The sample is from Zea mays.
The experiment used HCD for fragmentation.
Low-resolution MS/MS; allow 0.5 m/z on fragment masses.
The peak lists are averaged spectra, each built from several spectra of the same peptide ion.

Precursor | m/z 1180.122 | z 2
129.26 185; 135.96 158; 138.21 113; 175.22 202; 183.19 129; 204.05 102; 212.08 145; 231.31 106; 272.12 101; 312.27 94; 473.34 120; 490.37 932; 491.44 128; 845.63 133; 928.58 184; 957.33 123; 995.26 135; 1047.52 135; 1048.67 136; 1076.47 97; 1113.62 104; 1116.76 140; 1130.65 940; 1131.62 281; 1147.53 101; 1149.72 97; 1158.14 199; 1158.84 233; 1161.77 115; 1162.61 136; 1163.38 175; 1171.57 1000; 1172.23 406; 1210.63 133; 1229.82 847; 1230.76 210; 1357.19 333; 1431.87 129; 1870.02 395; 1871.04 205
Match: RAFDNQLGLDSLTPITSIQNR, very likely, 90%
PTMs: none
Monoisotopic mass: 2358.2292 Da
Share of listed intensity explained: 62%
Order taken from the database: R1-D4, N5-L7, G8-D10, S11-T13, P14-N20
Peak assignments: p-H2O++ = 1171.57, b10+ = 1130.65, b4+ = 490.37, y11+ = 1229.82, y17+ = 1870.02, b10+ isotope = 1131.62, y11+ isotope = 1230.76, y17+ isotope = 1871.04, y1+ = 175.22, a1+ = 129.26, y8+ = 928.58, b7+ = 845.63, b13+ = 1431.87, b4+ isotope = 491.44, b4-NH3+ = 473.34, b10-NH3+ = 1113.62